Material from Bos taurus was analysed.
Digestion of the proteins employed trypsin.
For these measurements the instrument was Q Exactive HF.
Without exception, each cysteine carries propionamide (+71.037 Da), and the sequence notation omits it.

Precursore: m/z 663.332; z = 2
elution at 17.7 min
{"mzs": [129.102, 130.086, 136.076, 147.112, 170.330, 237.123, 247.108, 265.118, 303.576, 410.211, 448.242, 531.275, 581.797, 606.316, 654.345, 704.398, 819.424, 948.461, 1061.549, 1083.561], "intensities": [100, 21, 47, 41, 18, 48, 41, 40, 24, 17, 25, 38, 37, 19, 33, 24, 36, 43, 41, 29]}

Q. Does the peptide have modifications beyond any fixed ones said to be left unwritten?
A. No modification to report.

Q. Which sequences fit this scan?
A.
* YTLEDQKATEK (prob. 0.99)

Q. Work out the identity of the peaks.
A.
129.102: y1-H2O
130.086: y1-NH3
136.076: immonium Y
147.112: y1
237.123: a2
247.108: b2-H2O
265.118: b2
410.211: y7^2+
448.242: y4
531.275: y9^2+
581.797: y10^2+
704.398: y6
819.424: y7
948.461: y8
1061.549: y9